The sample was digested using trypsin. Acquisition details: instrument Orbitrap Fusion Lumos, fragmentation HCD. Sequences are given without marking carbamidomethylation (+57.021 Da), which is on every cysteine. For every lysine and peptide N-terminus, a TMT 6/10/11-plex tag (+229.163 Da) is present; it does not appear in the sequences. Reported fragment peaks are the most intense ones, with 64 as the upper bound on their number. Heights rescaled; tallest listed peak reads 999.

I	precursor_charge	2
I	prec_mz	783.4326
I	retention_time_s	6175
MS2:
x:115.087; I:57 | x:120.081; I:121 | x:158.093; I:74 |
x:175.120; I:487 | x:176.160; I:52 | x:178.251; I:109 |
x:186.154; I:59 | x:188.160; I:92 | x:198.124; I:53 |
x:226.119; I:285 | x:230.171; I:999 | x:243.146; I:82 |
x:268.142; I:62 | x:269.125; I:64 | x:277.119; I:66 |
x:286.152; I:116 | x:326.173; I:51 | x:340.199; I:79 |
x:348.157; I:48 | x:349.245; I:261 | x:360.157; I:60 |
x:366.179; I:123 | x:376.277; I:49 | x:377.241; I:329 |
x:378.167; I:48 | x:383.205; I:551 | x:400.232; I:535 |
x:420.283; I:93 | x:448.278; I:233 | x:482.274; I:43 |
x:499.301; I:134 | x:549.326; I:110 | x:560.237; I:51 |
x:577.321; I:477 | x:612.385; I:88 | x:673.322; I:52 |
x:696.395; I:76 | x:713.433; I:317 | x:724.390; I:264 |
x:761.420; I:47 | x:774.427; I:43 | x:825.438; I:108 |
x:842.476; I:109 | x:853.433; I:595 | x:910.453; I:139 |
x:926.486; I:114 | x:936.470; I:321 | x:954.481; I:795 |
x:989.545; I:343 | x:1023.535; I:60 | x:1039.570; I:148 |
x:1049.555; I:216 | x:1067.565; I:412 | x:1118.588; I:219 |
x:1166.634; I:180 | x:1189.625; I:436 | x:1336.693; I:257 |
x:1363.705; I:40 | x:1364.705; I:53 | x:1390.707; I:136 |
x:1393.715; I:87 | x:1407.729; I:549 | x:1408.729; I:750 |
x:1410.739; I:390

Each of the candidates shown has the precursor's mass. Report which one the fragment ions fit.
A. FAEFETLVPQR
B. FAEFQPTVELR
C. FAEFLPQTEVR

A, FAEFETLVPQR. Series b and y, matched ions: 17 for A, 9 for B and 9 for C.

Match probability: 0.99
Fragment assignments: cleaved tag (230.171), b6 (954.481), b5 (853.433), y3-NH3 (383.205), y3 (400.232), y1 (175.120), b3 (577.321), y10 (1189.625), b7 (1067.565), y8 (989.545), b1 (377.241), b6-H2O (936.470), y6 (713.433), int PQ (226.119), b4 (724.390), a1 (349.245), b2 (448.278), y9 (1118.588), b7-H2O (1049.555), b8 (1166.634), a7 (1039.570), y4 (499.301), imm(F) (120.081), y2-NH3 (286.152), a6 (926.486), a3 (549.326), y7 (842.476), a5 (825.438), a2 (420.283), y5 (612.385), a4 (696.395), y1-NH3 (158.093), int EF (277.119), int FET-H2O (360.157), int PQ-CO (198.124), int AEF (348.157), int FET (378.167), parent-H2O 2+ (774.427), y4-NH3 (482.274)